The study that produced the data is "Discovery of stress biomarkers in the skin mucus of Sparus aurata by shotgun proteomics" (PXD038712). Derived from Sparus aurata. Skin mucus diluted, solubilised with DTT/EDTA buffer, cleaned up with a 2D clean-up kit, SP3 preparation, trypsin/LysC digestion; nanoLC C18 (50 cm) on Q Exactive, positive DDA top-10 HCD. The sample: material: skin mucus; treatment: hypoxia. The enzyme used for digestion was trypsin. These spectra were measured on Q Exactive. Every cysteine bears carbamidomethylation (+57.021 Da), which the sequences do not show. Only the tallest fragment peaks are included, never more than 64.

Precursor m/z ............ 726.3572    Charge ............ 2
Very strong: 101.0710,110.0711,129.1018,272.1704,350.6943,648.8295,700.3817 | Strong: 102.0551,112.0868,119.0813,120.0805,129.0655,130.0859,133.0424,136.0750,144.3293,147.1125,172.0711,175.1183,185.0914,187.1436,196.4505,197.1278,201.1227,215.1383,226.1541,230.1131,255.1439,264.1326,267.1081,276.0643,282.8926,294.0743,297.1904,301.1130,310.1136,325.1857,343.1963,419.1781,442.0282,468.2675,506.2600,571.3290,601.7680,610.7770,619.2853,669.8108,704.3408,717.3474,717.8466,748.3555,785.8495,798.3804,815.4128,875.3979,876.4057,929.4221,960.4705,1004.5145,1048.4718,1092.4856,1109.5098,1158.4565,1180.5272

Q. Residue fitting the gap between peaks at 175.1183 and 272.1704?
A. The spacing comes out at 97.0521. That corresponds to proline (P), residue mass 97.0528.

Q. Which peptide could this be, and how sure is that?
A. LTQYMDSQGRPR
Assignment confidence: 99%

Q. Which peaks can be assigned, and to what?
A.
175.12 y1
272.17 y2
700.38 y6
350.69 y6^2
815.41 y7
1109.51 y9
619.29 y10^2
669.81 y11^2
215.14 b2
343.20 b3
506.26 b4
1180.53 b10
255.14 y2-NH3
468.27 y4-NH3
798.38 y7-NH3
929.42 y8-NH3
1092.49 y9-NH3
610.78 y10-NH3^2
197.13 b2-H2O
325.19 b3-H2O
187.14 a2
717.35 precursor-H2O^2
717.85 precursor-NH3^2
230.11 internal-TQ
101.07 Q immonium
112.09 R-NH3 immonium
136.08 Y immonium

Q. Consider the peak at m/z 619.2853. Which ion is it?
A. It is y10^2 at m/z 619.2853: the last 10 residues (QYMDSQGRPR), charge 2+.

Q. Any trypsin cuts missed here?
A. The peptide contains none.

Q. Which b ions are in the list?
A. b2, b3, b4 and b10.

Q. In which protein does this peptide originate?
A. calcium/calmodulin-dependent protein kinase (camk2g2, A0A671XRV2), residues 542 to 553.